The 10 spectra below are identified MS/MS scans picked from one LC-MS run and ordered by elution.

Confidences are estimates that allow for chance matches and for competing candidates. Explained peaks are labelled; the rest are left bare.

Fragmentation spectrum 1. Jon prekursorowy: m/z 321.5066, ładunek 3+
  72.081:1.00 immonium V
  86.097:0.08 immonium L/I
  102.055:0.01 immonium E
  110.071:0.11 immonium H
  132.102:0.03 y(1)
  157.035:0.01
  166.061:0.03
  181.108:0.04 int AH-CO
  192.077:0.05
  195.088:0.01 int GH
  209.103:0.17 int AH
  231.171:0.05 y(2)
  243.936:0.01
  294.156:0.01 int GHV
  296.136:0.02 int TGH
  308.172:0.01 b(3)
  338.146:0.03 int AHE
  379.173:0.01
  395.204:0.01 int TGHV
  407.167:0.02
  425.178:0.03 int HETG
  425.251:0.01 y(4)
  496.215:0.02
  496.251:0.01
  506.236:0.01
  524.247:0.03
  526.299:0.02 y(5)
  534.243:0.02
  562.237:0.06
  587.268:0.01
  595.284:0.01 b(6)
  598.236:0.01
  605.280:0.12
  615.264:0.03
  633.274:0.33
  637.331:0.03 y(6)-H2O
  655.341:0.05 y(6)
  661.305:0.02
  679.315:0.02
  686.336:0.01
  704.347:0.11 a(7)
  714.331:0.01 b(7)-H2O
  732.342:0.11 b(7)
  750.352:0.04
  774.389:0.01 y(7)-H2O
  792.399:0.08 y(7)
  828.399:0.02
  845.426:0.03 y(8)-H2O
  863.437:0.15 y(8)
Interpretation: VAHETGHVL
Reliability: 0.99
Could also be: none in contention
Precursor error: -0.2 ppm; Cleavages seen: 8 of 8

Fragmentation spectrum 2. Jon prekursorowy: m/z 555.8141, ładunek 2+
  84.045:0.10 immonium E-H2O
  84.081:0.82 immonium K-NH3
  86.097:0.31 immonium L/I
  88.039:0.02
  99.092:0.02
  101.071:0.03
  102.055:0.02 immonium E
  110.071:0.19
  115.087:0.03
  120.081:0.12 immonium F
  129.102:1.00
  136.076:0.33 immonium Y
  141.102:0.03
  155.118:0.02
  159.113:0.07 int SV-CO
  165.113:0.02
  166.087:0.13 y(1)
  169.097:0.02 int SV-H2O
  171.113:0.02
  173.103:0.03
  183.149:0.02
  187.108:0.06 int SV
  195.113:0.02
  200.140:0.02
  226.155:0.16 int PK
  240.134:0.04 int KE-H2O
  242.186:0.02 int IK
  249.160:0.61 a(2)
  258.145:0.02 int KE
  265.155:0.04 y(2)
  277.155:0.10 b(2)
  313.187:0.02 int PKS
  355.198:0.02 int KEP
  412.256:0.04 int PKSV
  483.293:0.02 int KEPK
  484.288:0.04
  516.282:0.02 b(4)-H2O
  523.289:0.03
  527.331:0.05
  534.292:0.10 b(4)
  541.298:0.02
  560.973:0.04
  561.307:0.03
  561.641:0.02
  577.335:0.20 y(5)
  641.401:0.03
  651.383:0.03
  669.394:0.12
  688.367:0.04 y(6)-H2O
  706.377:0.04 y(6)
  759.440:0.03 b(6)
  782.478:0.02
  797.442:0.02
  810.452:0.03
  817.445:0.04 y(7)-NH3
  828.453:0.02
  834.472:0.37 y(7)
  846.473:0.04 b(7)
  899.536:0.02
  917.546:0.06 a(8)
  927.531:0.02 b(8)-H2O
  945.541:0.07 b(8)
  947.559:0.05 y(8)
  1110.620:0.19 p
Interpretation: YIKEPKSVF
Reliability: 0.99
Could also be: none in contention
Precursor error: +1.4 ppm; Cleavages seen: 7 of 8; Protein match: Isoleucine--tRNA ligase, mitochondrial (IARS2, Q9NSE4)

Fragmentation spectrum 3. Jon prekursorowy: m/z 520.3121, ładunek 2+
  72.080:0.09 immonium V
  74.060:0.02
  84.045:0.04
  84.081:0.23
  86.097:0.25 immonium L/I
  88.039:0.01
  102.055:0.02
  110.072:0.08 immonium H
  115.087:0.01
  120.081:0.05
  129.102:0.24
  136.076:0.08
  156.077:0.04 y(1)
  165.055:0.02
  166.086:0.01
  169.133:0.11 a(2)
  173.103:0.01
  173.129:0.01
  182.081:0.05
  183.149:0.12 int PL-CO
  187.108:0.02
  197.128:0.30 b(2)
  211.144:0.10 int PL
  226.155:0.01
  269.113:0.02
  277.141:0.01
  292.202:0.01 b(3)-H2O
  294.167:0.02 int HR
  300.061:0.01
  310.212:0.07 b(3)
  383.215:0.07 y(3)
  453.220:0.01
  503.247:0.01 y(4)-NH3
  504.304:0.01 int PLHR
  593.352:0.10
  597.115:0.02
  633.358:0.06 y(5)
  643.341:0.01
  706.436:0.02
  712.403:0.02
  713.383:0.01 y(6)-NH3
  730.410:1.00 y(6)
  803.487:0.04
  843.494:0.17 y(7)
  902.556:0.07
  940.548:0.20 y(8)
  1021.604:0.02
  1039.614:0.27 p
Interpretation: VPLPLHRAH
Reliability: 0.99
Could also be: none in contention
Precursor error: +0.9 ppm; Cleavages seen: 6 of 8; Protein match: Alpha-2-HS-glycoprotein (AHSG, P12763)

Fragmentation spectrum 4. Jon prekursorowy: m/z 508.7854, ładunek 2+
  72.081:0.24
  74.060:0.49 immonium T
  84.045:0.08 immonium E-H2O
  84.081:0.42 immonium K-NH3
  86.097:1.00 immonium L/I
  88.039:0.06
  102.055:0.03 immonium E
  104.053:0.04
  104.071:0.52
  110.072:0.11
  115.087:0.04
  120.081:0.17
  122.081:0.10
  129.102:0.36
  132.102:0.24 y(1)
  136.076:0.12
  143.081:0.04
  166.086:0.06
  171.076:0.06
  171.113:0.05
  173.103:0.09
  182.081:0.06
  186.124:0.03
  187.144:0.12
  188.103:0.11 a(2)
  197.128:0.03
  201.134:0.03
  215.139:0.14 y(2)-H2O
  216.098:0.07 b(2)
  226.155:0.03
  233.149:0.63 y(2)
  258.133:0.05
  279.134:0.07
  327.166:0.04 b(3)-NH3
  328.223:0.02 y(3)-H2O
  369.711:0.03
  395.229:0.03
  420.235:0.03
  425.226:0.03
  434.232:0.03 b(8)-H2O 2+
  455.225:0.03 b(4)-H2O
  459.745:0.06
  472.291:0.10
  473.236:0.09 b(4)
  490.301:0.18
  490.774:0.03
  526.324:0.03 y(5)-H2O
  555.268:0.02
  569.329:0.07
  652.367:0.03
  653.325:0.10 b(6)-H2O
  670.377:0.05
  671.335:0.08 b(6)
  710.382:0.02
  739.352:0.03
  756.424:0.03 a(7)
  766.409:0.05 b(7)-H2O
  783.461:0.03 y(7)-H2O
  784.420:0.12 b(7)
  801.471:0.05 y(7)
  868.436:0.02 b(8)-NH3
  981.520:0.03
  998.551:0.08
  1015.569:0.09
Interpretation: NTKEPTLTL
Reliability: 0.99
Could also be: none in contention
Precursor error: +1.2 ppm; Cleavages seen: 5 of 8; Protein match: Spermatid perinuclear RNA-binding protein (STRBP, Q96SI9)

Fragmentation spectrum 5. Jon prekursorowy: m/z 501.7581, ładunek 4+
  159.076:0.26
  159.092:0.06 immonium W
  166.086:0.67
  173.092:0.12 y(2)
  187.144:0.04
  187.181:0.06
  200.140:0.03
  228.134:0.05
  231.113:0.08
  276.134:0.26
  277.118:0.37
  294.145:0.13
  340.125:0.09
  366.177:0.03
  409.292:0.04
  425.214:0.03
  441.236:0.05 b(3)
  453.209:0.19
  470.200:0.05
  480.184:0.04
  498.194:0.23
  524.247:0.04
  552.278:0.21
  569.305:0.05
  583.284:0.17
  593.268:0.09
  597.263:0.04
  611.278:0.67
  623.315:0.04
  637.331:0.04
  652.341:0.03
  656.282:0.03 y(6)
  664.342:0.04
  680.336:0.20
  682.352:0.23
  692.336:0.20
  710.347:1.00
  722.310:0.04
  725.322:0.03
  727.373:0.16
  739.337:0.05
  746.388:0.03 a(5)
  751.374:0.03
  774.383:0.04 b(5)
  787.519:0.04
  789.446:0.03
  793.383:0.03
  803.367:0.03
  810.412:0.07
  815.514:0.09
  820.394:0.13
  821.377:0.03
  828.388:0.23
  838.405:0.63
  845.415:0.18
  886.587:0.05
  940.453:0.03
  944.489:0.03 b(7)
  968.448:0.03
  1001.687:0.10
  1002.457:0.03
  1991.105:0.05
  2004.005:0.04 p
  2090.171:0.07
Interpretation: FRHWFVAKLYMNTHPG
Reliability: 0.90
Could also be: none in contention
Precursor error: +2.2 ppm; Cleavages seen: 5 of 15; Protein match: Intermediate conductance calcium-activated potassium channel protein 4 (KCNN4, O15554)

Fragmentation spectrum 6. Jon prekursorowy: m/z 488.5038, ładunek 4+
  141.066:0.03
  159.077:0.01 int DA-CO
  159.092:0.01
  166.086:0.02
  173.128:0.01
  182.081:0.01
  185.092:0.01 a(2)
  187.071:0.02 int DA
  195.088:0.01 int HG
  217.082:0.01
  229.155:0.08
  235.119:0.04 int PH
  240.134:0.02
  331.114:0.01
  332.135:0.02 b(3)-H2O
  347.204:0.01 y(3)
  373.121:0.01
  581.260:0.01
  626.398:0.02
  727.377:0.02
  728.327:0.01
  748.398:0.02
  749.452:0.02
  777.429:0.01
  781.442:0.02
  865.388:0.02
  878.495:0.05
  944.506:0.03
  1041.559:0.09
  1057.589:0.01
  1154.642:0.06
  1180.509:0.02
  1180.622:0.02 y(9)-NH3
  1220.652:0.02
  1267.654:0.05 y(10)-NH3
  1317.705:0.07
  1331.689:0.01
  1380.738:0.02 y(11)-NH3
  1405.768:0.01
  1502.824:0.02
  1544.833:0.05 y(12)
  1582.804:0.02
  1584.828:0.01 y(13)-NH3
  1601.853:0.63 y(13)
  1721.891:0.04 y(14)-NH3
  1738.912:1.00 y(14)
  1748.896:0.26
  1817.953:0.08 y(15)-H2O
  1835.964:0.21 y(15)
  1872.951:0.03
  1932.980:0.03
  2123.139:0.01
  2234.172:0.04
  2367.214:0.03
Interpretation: DPHGFISYRLFRDATR
Reliability: 0.90
Could also be: none in contention
Precursor error: +0.0 ppm; Cleavages seen: 5 of 15; Protein match: Mitochondrial import inner membrane translocase subunit TIM50 (TIMM50, Q3ZCQ8)

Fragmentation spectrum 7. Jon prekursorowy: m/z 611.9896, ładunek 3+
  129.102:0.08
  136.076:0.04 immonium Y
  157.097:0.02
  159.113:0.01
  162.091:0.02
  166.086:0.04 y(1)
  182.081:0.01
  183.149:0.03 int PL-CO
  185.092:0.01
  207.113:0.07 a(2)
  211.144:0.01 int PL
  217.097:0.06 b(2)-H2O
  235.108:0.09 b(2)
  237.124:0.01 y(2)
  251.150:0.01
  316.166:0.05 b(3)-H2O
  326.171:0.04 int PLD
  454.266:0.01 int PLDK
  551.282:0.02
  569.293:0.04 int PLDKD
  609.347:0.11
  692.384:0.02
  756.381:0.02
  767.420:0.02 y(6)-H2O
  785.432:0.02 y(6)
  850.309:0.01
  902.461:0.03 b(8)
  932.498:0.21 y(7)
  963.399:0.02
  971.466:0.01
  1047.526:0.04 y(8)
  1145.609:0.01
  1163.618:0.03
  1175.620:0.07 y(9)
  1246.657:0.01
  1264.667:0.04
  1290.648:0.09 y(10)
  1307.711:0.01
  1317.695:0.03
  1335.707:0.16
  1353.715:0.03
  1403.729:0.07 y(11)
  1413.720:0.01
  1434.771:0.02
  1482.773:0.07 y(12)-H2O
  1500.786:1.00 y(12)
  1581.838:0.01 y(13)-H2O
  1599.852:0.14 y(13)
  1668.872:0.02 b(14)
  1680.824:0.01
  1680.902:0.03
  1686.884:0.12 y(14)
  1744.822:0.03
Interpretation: FSVPLDKDFRKYTAF
Reliability: 0.99
Could also be: none in contention
Precursor error: +0.5 ppm; Cleavages seen: 11 of 14
Likely also present: SPEDEYELLM[Oxidation]PHRIS, charge 3, m/z 611.29; its peaks: b(2) 185.092, y(5) 609.347, y(6) 756.381, b(7) 850.309, b(8) 963.399, y(14) 1744.822

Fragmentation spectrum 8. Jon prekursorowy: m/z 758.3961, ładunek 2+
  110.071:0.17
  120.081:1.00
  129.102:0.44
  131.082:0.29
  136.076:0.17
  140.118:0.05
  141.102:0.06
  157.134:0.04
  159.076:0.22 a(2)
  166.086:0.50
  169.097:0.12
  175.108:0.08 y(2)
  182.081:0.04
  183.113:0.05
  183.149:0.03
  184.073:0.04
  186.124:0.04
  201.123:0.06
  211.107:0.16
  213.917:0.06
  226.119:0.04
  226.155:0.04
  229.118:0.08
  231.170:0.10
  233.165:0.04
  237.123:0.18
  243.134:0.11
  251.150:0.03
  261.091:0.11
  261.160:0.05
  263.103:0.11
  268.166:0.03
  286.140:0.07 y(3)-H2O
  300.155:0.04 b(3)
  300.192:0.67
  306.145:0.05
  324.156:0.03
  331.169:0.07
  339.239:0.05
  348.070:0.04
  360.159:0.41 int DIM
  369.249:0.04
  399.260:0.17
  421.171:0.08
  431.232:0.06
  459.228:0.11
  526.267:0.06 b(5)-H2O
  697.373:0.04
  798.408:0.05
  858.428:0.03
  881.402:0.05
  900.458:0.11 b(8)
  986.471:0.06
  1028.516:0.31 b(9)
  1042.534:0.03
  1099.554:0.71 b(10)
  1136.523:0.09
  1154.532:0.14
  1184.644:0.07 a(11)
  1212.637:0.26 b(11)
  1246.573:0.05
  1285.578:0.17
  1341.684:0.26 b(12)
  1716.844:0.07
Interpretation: ADIMLRAEQAIEVG
Reliability: 0.90
Could also be: none in contention
Precursor error: +0.9 ppm; Cleavages seen: 6 of 13; Protein match: Phosphatidylinositol 4-kinase type 2-beta (PI4K2B, Q8TCG2)

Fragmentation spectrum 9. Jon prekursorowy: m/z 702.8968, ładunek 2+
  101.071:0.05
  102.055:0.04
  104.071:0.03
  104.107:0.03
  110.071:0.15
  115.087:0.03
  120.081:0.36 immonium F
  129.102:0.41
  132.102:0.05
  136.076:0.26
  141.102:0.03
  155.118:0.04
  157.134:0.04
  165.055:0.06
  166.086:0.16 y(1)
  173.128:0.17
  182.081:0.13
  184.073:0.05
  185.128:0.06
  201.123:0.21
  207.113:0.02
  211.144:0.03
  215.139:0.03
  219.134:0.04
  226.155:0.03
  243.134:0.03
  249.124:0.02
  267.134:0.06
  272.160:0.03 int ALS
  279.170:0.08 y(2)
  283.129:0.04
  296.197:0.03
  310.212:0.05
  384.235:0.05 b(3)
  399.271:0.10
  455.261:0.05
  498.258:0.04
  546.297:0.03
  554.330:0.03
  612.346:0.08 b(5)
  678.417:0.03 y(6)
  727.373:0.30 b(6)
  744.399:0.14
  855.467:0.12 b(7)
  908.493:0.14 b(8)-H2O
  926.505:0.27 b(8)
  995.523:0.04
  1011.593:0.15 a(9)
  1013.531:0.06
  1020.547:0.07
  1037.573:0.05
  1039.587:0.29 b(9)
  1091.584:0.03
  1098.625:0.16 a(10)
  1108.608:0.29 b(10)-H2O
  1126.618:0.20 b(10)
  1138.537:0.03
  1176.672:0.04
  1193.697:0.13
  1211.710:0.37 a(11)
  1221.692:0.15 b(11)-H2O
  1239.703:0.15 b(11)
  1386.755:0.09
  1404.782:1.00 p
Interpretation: NIRDIDKALSIF
Reliability: 0.99
Could also be: none in contention
Precursor error: +1.3 ppm; Cleavages seen: 8 of 11; Protein match: Cell division cycle protein 23 homolog (CDC23, Q9UJX2)

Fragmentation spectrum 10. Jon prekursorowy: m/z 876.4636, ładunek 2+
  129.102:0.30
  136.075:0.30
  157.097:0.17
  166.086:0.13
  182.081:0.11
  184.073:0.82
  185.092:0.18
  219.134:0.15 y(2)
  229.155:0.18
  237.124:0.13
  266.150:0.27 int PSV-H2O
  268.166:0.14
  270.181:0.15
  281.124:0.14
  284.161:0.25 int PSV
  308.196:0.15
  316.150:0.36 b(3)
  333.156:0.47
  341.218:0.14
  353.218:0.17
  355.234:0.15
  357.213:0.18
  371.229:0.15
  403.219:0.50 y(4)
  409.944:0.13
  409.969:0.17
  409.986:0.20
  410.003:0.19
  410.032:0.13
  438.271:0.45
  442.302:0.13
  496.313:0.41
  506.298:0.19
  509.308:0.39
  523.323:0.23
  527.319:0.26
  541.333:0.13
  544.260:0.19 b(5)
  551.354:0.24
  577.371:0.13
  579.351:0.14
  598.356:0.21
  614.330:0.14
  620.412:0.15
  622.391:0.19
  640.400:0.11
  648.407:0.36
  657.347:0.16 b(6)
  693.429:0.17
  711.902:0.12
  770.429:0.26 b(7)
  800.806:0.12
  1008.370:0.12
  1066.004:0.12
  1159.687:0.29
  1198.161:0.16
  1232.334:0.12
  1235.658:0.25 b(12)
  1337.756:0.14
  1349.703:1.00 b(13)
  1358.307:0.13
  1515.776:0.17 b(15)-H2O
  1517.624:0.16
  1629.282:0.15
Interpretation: TDVVELLLSHGANPSVT
Reliability: 0.90
Could also be: none in contention
Precursor error: +1.4 ppm; Cleavages seen: 7 of 16; Protein match: Kinase D-interacting substrate of 220 kDa (KIDINS220, Q9ULH0)

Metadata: Organisms in this study: Homo sapiens and Human immunodeficiency virus 1. Sample conditions: strain: CD4.221-C*12:02; material: B lymphoblastoid cells; treatment: HIV-1 NL4-3 PolV472A infection; genotype: virus Pol V472A mutant; time: 3 days post infection; extract: HLA class I peptides (W6/32 immunoprecipitation); fraction: even fraction pool. Was there a digestion step? No, the peptides were measured without protease treatment. Measurements were performed with Q Exactive HF as the instrument.